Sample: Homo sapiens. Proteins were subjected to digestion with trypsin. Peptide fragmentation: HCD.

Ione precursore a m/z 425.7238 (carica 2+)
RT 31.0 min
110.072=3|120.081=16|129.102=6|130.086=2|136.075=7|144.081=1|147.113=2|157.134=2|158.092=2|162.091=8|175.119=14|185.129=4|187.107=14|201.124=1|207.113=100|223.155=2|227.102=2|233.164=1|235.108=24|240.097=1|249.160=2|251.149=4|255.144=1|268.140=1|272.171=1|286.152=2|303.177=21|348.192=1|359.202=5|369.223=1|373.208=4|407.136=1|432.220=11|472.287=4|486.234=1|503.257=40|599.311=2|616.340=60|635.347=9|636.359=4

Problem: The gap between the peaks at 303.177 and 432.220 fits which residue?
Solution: The gap amounts to 129.043; the matching residue is glutamine (Q) with deamidation at residue mass 129.043.

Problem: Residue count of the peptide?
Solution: Residue count: 7.

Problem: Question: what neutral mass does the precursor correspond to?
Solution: First m/z − 1.00728, then × 2: 849.433 Da.

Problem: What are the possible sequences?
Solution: SFLAQ[Deamidated]QR (prob. 98%)

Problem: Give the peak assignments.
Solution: 120.081 (immonium F) | 157.134 (int(LA-CO)) | 158.092 (y1-NH3) | 175.119 (y1) | 185.129 (int(LA)) | 207.113 (a2) | 235.108 (b2) | 286.152 (y2-NH3) | 303.177 (y2) | 348.192 (b3) | 432.220 (y3) | 486.234 (y4-NH3) | 503.257 (y4) | 599.311 (y5-NH3) | 616.340 (y5)

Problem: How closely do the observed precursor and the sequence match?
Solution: The calculated value is m/z 425.7245, and the resulting error is -1.7 ppm.

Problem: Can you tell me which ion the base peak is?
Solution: m/z 207.113 is labelled a2, which refers to the first 2 residues (SF), charge 1+, minus CO.

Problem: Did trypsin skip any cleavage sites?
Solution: No.